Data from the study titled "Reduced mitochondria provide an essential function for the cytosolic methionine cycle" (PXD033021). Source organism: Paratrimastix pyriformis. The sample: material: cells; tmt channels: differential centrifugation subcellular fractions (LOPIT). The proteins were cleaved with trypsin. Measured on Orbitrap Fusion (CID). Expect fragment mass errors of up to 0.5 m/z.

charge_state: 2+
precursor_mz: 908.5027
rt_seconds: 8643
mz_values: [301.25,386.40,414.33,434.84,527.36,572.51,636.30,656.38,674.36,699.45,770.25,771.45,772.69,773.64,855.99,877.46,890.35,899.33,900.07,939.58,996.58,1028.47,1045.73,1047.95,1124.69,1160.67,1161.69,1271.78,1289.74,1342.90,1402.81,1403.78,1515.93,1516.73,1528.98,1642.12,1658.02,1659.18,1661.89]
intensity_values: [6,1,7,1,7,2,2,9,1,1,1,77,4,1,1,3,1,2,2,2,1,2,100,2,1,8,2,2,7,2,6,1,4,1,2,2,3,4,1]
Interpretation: (tmt)-ALLEDPAGQFAWLR
ID confidence: 99%
Molecular formula: C82[13C]4H131N20[15N]O22; Calculated mass: 1814.9882 Da; Matched intensity: 84%; From protein: Sphingomyelin phosphodiesterase (PAPYR_5773, A0ABQ8UMJ5); Location: 305-318; Organism: Paratrimastix pyriformis; Measured neutral mass: 1814.991 Da
What each peak is: [(301.25, "b1"), (386.40, "a2"), (414.33, "b2"), (656.38, "b4"), (771.45, "b5"), (877.46, "y7"), (939.58, "b7"), (1045.73, "y9"), (1124.69, "b9"), (1160.67, "y10"), (1161.69, "y10+i"), (1289.74, "y11"), (1342.90, "b11"), (1402.81, "y12"), (1403.78, "y12+i"), (1515.93, "y13"), (1528.98, "b12"), (1642.12, "b13")]